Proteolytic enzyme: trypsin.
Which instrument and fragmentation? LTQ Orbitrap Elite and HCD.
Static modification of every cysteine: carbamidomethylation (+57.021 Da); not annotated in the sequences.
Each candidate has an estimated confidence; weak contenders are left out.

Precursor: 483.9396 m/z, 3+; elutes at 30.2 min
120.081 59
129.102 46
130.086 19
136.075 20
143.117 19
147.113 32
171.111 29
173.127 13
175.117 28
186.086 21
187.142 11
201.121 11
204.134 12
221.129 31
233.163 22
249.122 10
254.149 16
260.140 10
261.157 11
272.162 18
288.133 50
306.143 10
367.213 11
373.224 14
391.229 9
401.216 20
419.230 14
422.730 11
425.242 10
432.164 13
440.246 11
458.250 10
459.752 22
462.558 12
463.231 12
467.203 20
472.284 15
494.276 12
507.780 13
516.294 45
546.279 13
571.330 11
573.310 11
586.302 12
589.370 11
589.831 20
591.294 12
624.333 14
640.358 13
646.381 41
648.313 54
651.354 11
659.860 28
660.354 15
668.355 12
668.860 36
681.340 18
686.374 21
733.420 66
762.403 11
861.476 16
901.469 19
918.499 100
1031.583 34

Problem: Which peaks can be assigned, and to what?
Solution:
  147.113 y1 +K
  589.370 y5
  646.381 y6 +G
  733.420 y7 +S
  367.213 y7²⁺
  861.476 y8 +Q
  918.499 y9 +G
  459.752 y9²⁺
  1031.583 y10 +L
  516.294 y10²⁺
  589.831 y11²⁺ +F
  640.358 y12²⁺ +T
  668.860 y13²⁺ +G
  171.111 b2 +LG
  272.162 b3 +T
  419.230 b4 +F
  129.102 y1-H2O
  130.086 y1-NH3
  422.730 y8-NH3²⁺
  901.469 y9-NH3
  507.780 y10-NH3²⁺
  659.860 y13-H2O²⁺
  660.354 y13-NH3²⁺
  254.149 b3-H2O
  401.216 b4-H2O
  571.330 b6-H2O
  143.117 a2
  186.086 int GQ
  221.129 int TF-CO
  249.122 int TF
  288.133 int GTF-H2O
  306.143 int GTF
  120.081 imm(F)

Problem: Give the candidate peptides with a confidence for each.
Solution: LGTFLGQSGSNLKK
How sure: 99%
Probably co-isolated: LDKDLTIGQMQGK, 3+, precursor 482.92. Ions: y2 204.134, y4 463.231, y5 591.294, y6 648.313, b6 686.374